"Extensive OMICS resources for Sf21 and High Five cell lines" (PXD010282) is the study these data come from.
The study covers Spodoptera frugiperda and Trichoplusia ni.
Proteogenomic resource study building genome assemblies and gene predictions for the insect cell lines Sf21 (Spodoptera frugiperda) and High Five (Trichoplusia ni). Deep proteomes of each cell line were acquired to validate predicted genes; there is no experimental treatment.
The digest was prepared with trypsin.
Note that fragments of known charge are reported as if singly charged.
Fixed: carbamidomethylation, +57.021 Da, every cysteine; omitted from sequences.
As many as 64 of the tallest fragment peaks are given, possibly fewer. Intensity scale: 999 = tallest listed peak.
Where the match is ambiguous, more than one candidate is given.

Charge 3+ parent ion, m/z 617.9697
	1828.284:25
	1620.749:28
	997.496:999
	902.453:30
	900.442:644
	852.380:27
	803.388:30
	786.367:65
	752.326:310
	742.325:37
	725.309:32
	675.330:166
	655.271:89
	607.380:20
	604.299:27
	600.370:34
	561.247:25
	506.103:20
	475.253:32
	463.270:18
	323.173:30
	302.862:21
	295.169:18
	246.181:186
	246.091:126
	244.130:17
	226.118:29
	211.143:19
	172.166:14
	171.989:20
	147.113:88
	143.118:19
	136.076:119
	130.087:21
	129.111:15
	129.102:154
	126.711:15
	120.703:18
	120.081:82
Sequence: MNFSVYLPPQAEGGDVK
Chance of being right: 0.99
Modified residues: none; Molecular formula: C83H126N20O26S; Calculated mass: 1850.8873 Da; Explained intensity: 78%; Backbone bonds with an ion: 10 of 16; Measured neutral mass: 1850.887 Da
Explained peaks: 120.081 = Imm-F, 129.102 = y1-H2O, 130.087 = y1-NH3, 136.076 = Imm-Y, 147.113 = y1, 211.143 = internal LP, 226.118 = internal PQ, 246.091 = b2, 246.181 = y2, 323.173 = internal PPQ, 475.253 = y5, 561.247 = b5-H2O, 604.299 = y6, 675.330 = y7, 742.325 = b6, 786.367 = y8-NH3, 803.388 = y8, 900.442 = y9, 997.496 = y10